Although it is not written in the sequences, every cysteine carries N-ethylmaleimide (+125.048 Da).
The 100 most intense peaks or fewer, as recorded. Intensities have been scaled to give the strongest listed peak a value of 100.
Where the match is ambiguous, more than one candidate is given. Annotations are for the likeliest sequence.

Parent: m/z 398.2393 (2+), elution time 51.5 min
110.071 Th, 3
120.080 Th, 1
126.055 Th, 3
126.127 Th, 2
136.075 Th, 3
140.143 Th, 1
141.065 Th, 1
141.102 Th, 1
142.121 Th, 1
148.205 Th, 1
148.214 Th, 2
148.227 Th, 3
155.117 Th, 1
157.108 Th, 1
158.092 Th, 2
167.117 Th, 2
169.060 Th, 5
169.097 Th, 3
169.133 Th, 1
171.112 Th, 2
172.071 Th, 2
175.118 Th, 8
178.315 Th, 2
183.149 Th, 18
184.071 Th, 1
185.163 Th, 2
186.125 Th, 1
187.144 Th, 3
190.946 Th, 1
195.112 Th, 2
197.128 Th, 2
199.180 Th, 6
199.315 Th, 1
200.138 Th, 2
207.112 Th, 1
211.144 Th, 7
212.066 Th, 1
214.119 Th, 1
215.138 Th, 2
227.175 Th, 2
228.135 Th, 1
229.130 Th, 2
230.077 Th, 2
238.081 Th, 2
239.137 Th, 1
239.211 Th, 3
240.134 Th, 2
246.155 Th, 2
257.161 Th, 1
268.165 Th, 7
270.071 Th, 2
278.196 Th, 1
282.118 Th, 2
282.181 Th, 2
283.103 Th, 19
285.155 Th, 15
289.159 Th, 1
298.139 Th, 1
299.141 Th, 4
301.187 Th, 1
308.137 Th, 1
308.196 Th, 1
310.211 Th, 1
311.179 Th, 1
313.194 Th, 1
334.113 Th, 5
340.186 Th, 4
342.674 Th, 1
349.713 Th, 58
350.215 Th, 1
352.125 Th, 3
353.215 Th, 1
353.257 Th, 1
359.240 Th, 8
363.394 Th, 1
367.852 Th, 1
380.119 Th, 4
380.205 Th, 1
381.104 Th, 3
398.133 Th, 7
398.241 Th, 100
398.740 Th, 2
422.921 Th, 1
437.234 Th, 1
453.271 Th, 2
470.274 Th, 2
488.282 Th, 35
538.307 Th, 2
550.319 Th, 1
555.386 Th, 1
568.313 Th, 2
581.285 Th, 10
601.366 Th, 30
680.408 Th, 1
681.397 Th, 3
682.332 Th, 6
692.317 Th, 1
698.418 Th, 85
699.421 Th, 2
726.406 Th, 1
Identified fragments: 175.118 (y1), 246.155 (y2), 359.240 (y3), 488.282 (y4), 601.366 (y5), 301.187 (y5²⁺), 698.418 (y6), 349.713 (y6²⁺), 195.112 (b2), 308.196 (b3), 437.234 (b4), 550.319 (b5), 157.108 (y1-H2O), 158.092 (y1-NH3), 229.130 (y2-NH3), 470.274 (y4-H2O), 680.408 (y6-H2O), 681.397 (y6-NH3), 167.117 (a2), 398.241 (p²⁺), 183.149 (PI-CO internal), 211.144 (PI internal), 340.186 (PIE internal), 453.271 (PIEL internal), 350.215 (y6²⁺ isotope), 398.740 (p²⁺ isotope), 699.421 (y6 isotope)
Interpretation: PPIELAR
Certainty: 99%
Modifications: none
Theoretical neutral mass: 794.4650 Da
Precursor error: -1.2 ppm
Explained intensity: 67%
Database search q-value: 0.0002
Observed mass: 794.464 Da
Termini: one end was not made by the enzyme
Stretches of unproven order: none

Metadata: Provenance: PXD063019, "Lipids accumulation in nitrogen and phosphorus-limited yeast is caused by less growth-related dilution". The study covers Yarrowia lipolytica and Rhodotorula toruloides. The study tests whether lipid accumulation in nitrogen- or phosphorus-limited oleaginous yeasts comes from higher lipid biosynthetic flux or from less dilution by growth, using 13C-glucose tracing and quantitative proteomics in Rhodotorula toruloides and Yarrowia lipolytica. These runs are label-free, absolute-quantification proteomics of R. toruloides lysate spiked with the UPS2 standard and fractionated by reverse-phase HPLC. The sample: strain: IFO0880; material: cells; method: label-free data-dependent acquisition, Orbitrap Fusion Lumos. Protein digestion was performed with trypsin. Fragmentation by HCD.